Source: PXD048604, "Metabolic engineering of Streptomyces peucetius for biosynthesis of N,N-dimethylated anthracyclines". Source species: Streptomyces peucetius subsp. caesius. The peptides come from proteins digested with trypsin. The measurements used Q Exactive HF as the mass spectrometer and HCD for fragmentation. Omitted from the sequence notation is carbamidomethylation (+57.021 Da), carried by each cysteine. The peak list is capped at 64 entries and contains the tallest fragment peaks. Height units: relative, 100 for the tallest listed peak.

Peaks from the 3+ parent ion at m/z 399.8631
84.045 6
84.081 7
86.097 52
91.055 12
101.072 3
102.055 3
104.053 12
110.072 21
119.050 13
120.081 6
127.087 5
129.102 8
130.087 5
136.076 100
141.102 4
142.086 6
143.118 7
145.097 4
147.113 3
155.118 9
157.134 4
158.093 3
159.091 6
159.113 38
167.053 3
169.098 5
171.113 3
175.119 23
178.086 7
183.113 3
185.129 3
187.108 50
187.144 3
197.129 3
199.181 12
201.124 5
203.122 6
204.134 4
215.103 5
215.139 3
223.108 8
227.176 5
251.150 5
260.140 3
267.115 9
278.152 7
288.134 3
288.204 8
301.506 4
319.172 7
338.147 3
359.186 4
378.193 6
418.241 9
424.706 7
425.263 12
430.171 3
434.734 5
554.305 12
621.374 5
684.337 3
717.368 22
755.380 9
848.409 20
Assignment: YSVMYEHLR (confident)
Modifications: none
Chemical formula: C54H80N14O15S
Calculated mass: 1196.5648 Da
Precursor error: +2.2 ppm
Intensity explained: 63%
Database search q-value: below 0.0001
Measured neutral mass: 1196.567 Da
Order not shown by the fragments: Y1-V3
Peak identities: 84.045 -> immonium E-H2O, 86.097 -> immonium L/I, 102.055 -> immonium E, 104.053 -> immonium M, 110.072 -> immonium H, 136.076 -> immonium Y, 158.093 -> y1-NH3, 159.113 -> SV-CO internal, 169.098 -> SV-H2O internal, 175.119 -> y1, 187.108 -> SV internal, 223.108 -> a2, 251.150 -> HL internal, 288.204 -> y2, 359.186 -> y5 2+, 424.706 -> y6 2+, 425.263 -> y3, 430.171 -> YEH internal, 554.305 -> y4, 717.368 -> y5, 848.409 -> y6